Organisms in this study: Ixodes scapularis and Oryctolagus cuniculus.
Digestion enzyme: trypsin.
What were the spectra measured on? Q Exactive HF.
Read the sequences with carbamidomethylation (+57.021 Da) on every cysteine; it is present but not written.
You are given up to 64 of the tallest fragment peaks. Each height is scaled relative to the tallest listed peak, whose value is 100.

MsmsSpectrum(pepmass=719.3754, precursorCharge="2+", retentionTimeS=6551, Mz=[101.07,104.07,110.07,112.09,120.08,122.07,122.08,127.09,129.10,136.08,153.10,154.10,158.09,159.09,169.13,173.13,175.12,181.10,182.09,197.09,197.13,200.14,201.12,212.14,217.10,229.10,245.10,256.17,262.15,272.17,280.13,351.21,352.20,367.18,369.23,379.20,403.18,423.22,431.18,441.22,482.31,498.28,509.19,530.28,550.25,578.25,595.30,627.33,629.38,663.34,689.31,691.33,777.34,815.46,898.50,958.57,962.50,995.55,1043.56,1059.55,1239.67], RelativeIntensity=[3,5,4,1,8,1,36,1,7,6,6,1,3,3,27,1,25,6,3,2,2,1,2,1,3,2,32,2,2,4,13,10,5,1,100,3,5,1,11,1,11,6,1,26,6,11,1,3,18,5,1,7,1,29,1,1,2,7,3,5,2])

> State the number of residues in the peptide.
12 amino acid residues.

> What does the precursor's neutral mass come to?
M = (m/z − 1.00728) × 2 = 1436.736 Da.

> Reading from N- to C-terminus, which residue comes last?
Arginine, R.

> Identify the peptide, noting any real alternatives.
- [-17.0265]-QAPVPM[+15.9949]WFIPPR | 0.99

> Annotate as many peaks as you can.
175.12 y1 +R, 272.17 y2 +P, 369.23 y3 +P, 482.31 y4 +I, 629.38 y5 +F, 815.46 y6 +W, 962.50 y7 +M[+15.9949], 1059.55 y8 +P, 530.28 y8 2+, 280.13 b3 +[-17.0265]-QAP, 379.20 b4 +V, 158.09 y1-NH3, 352.20 y3-NH3, 898.50 y7-CH4SO, 995.55 y8-CH4SO, 498.28 y8-CH4SO 2+, 169.13 int PV-CO, 197.13 int PV, 217.10 int PM[+15.9949]-CO, 245.10 int PM[+15.9949], 431.18 int PM[+15.9949]W, 441.22 int PVPM[+15.9949], 578.25 int PM[+15.9949]WF, 691.33 int PM[+15.9949]WFI, 101.07 Q immonium, 112.09 R-NH3 immonium, 120.08 F immonium, 159.09 W immonium

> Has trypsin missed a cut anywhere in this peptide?
None present.

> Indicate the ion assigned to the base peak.
Peak m/z 369.23 -> y3: the last 3 residues (PPR), charge 1+.

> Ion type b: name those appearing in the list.
b3 and b4.